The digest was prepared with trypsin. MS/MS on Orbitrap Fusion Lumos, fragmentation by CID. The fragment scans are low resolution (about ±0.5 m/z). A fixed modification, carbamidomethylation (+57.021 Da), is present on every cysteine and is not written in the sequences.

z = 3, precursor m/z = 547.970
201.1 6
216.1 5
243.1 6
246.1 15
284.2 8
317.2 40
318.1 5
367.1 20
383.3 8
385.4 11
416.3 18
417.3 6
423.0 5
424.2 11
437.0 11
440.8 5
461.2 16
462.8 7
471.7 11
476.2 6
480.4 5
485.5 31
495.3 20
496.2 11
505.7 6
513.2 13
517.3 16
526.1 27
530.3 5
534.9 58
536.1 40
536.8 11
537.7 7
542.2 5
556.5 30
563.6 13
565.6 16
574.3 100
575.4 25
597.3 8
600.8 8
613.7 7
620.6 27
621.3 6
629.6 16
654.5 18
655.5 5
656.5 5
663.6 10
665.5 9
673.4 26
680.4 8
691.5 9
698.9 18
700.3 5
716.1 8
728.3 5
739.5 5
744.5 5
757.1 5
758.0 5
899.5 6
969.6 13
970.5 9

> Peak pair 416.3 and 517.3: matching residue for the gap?
That is a gap of 101.0, so it matches threonine (T) (residue mass 101.0).

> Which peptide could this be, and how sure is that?
EIAAGAGLSQAVGTVAAR - secure, 99%

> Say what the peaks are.
243.1 is b2; 246.1 is y2; 317.2 is y3; 367.1 is b4-H2O; 416.3 is y4; 417.3 is y4 iso1; 424.2 is b5-H2O; 437.0 is y9++; 440.8 is b10-H2O++; 476.2 is b11-H2O++; 480.4 is y10++; 485.5 is b11++; 495.3 is b6-H2O; 513.2 is b6; 517.3 is y5; 534.9 is b12++; 536.8 is y11++; 556.5 is y12-H2O++; 563.6 is b13++; 565.6 is y12++; 574.3 is y6; 575.4 is y6 iso1; 600.8 is y13++; 613.7 is b14++; 629.6 is y14++; 654.5 is b15-H2O++; 663.6 is b15++; 673.4 is y7; 691.5 is y16-H2O++; 698.9 is b16++; 744.5 is y8; 757.1 is y17++; 969.6 is b11; 970.5 is b11 iso1